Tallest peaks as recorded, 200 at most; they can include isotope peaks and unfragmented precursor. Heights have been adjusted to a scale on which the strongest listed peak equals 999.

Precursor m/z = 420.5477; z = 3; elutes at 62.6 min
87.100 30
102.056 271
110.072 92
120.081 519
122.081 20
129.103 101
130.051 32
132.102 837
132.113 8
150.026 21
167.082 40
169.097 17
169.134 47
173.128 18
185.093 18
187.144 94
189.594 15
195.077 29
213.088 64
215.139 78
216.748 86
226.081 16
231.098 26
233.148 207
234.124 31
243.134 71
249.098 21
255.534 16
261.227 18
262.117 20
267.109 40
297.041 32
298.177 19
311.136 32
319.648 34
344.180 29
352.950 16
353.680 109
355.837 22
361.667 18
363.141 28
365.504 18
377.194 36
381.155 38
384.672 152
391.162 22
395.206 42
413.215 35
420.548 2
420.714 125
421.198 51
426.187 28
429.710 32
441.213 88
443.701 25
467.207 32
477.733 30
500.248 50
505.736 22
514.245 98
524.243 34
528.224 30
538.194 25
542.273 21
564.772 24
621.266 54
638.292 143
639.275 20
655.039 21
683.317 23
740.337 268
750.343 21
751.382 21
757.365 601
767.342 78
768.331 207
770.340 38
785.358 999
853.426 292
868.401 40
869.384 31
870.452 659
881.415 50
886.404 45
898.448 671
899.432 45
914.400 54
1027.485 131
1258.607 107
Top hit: KEHENFLETI (0.99)
Formula: C56H86N14O19; Share of listed intensity explained: 74%; Backbone bonds with an ion: 7 of 9; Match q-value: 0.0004; Protein match: DNA excision repair protein ERCC-5 (ERCC5, P28715); Position in protein: 609-618; Measured neutral mass: 1258.621 Da
Peak labels:
ion	m/z
immonium E	102.056
immonium H	110.072
immonium F	120.081
y1	132.102
b3-NH3++	189.594
internal ET-H2O	213.088
y2-H2O	215.139
internal ET	231.098
y2	233.148
internal NF-CO	234.124
internal LE	243.134
internal EH-H2O	249.098
internal NF	262.117
internal EH	267.109
b5-NH3++	311.136
b5++	319.648
y3-H2O	344.180
internal HEN-H2O	363.141
b3-H2O	377.194
internal HEN	381.155
b6-NH3++	384.672
internal ENF	391.162
b3	395.206
parent+++	420.548
b7-NH3++	441.213
b8-NH3++	505.736
b8++	514.245
b4	524.243
internal HENF	528.224
b9++	564.772
b5-NH3	621.266
b5	638.292
a6	757.365
b6-H2O	767.342
b6-NH3	768.331
b6	785.358
a7	870.452
b7-NH3	881.415
b7	898.448
b8	1027.485

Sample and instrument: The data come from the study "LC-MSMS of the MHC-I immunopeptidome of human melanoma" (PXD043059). The sample material stems from Homo sapiens. The sample: extract: MHC class I immunoprecipitated peptides. No protease step here; the peptides were measured undigested. Spectra from orbitrap.